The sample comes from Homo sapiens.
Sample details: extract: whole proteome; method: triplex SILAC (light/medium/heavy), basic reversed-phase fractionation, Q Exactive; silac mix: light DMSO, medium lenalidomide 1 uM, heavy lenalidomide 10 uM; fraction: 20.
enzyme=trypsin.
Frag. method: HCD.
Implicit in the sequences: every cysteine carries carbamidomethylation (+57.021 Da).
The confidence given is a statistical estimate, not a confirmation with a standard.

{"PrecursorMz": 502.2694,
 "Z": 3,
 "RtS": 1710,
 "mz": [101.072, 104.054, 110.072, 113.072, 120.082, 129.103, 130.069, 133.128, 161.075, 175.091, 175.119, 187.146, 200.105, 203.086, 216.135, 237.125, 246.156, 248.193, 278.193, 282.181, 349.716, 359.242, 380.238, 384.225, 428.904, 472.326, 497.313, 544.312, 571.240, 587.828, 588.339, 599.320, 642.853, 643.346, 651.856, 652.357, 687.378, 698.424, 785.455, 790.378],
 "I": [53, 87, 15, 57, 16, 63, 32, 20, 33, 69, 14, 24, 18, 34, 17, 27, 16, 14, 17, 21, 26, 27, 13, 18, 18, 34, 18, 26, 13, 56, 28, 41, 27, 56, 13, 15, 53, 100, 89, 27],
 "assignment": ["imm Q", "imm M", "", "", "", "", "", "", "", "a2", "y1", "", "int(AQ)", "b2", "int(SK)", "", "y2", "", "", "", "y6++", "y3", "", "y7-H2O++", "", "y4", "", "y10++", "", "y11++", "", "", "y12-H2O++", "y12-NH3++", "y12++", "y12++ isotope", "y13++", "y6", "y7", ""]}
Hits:
#1 MAQSSSKSPELLAR | 0.99
Molecular formula: C62H109N19O22S
Theoretical neutral mass: 1503.7715 Da
Precursor error: +9.9 ppm
Cleavages seen: 10 of 13
Source protein: Cullin-1 (CUL1, Q13616)
Residues: 411-424
Stretches of unproven order: S5-K7, P9-E10